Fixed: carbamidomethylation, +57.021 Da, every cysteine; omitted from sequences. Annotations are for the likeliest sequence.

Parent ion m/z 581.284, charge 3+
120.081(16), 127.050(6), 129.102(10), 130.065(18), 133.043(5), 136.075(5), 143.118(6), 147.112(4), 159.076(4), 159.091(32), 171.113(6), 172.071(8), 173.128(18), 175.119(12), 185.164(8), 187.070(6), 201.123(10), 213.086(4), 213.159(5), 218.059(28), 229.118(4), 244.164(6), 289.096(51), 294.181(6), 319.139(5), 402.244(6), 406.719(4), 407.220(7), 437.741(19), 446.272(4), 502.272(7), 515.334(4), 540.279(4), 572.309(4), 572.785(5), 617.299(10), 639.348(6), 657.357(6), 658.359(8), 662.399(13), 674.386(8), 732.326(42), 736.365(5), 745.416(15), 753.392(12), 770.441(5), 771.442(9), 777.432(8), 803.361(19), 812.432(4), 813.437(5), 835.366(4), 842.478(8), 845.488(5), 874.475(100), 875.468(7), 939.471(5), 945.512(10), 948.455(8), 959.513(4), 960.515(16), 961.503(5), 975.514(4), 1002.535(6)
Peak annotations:
- 175.12: y1
- 502.27: y4
- 617.30: y5
- 732.33: y6
- 803.36: y7
- 540.28: b4
- 639.35: b5
- 753.39: b6
- 939.47: b7
- 736.37: b6-NH3
- 120.08: imm. F
- 136.08: imm. Y
- 159.09: imm. W
Leading candidate: KFTYVNWADDNNVR (prob. 99%)
Formula: C78H112N22O24 | Calculated monoisotopic mass: 1740.8220 Da | Intensity explained: 25% | Cleavages seen: 8 of 13 | Precursor neutral mass: 1740.830 Da | Order not fixed by the main ion series: K1-Y4, N11-V13
Probably mixed in: CGAPDFIVQR [z=2] - b2 218.06, b3 289.10, y3 402.24, y5 662.40, y7 874.48, y8 945.51, y9 1002.54

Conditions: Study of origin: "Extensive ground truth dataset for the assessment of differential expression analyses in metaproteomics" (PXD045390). Digestion enzyme: trypsin. MS instrument: Orbitrap Exploris 480 | fragmentation: HCD.